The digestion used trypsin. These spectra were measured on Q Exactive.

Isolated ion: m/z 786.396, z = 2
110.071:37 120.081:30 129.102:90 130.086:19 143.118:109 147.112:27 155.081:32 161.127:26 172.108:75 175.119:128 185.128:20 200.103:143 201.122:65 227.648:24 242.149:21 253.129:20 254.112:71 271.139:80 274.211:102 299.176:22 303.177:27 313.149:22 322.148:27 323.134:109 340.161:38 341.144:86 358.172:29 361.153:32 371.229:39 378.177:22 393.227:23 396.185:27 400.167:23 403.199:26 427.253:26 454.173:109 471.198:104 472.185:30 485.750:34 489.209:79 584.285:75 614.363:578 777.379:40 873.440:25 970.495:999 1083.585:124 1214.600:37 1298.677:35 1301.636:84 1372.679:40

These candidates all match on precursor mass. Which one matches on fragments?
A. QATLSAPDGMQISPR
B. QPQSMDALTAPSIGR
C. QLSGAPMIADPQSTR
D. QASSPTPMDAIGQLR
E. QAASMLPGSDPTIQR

E - QAASMLPGSDPTIQR. Tally of matched b and y ions: 3 for A, 1 for B, 2 for C, 3 for D and 14 for E.

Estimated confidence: 99%
Fragment matches: {"155.081": "int. PG", "172.108": "a2", "175.119": "y1", "200.103": "b2", "242.149": "int. IQ", "253.129": "b3-H2O", "254.112": "b3-NH3", "271.139": "b3", "303.177": "y2", "340.161": "b4-H2O", "341.144": "b4-NH3", "358.172": "b4", "361.153": "int. AASM", "403.199": "int. ASML", "471.198": "b5-H2O", "472.185": "b5-NH3", "485.750": "y9^2+", "489.209": "b5", "584.285": "b6-H2O", "614.363": "y5", "777.379": "precursor-H2O^2+", "873.440": "y8", "970.495": "y9", "1083.585": "y10", "1214.600": "y11", "1301.636": "y12", "1372.679": "y13"}